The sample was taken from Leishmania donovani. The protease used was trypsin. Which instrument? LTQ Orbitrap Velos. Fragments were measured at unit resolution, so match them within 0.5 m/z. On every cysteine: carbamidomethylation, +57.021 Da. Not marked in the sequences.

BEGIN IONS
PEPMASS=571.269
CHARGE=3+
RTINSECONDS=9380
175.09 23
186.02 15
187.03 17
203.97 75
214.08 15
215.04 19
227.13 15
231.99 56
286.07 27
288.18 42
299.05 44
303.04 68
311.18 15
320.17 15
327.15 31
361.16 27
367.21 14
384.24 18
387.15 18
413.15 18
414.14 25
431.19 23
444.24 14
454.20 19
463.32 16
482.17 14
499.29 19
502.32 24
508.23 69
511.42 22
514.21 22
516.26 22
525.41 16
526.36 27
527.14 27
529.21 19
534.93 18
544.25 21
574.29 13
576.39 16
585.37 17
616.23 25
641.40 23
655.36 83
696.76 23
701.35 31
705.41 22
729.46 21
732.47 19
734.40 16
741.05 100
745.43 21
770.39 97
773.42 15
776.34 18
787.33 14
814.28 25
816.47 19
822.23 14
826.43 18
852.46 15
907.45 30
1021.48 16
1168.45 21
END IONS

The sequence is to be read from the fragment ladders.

Precursor m/z 571.269, charge 3+, neutral mass 1710.785 Da.

We read the y series from the C-terminus, starting from water plus a proton (19.018):
y1 175.09: +156.07 = R
y2 361.16: +186.07 = W
y3 508.23: +147.07 = F
y4 655.36: +147.13 = F
y5 770.39: +115.03 = D
y6 907.45: +137.06 = H
y7 1021.48: +114.03 = N
y8 1168.45: +146.97 = F
Last y -> MH+ (whole peptide): 543.34 = an unresolved gap

Beginning at a proton (1.007), read the b ions from the N-terminus:
b2 231.99: +230.98 = a gap, perhaps A + C(+57.02)
b3 303.04: +71.05 = A
b4 431.19: +128.15 = K/Q
b5 544.25: +113.06 = L/I

Together the steps give [gap 230.98]A(K/Q)LFNHDFFWR, with each open stretch written as its mass. Mass does not tell L from I, so L stands for either.

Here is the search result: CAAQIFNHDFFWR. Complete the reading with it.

230.98: C[Carbamidomethyl]A, 231.068 by calculation
Calculated mass 1710.773 Da; observed 1710.785 Da.

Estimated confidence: secure, 99%
Fragment ions: y1 175.09 | y2 361.16 | y3 508.23 | y4 655.36 | y5 770.39 | y6 907.45 | y6^2+ 454.20 | y7 1021.48 | y7^2+ 511.42 | y8 1168.45 | y9^2+ 641.40 | y10^2+ 705.41 | y11^2+ 741.05 | y12^2+ 776.34 | b2 231.99 | b3 303.04 | b4 431.19 | b5 544.25 | b9^2+ 529.21 | y7-H2O^2+ 502.32 | b2-H2O 214.08 | b4-H2O 413.15 | b4-NH3 414.14 | b7-H2O 787.33 | a2 203.97 | a5 516.26